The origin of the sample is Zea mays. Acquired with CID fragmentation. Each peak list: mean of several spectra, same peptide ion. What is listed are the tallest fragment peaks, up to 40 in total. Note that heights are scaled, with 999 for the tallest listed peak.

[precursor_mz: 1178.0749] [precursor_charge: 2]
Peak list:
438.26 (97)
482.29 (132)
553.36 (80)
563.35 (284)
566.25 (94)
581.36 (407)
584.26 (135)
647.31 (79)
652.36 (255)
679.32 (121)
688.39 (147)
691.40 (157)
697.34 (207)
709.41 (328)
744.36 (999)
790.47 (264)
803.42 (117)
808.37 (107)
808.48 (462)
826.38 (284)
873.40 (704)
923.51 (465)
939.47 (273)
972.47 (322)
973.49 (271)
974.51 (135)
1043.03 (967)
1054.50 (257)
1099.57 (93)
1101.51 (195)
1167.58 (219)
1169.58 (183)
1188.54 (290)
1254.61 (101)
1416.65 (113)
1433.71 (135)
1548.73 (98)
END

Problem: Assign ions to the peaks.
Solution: 647.31 y6, 744.36 y7 +P, 873.40 y8 +E, 972.47 y9 +V, 1101.51 y10 +E, 1188.54 y11 +S, 1416.65 y13 +DL, 584.26 b5, 697.34 b6 +L, 826.38 b7 +E, 939.47 b8 +L, 1054.50 b9 +D, 1167.58 b10 +L, 1254.61 b11 +S, 566.25 b5-H2O, 808.37 b7-H2O

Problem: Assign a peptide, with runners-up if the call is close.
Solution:
  VFSSYLELDLSEVEPC(+57.02)VSGPK, near certain, 99%

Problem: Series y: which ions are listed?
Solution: y6, y7, y8, y9, y10, y11 and y13.

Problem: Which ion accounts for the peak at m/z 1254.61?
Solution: The peak at m/z 1254.61 is assigned to b11, which represents the first 11 residues (VFSSYLELDLS), charge 1+.

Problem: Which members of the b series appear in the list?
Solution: b5, b6, b7, b8, b9, b10 and b11.

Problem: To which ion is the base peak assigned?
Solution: The peak at m/z 744.36 is y7: the last 7 residues (PCVSGPK), charge 1+.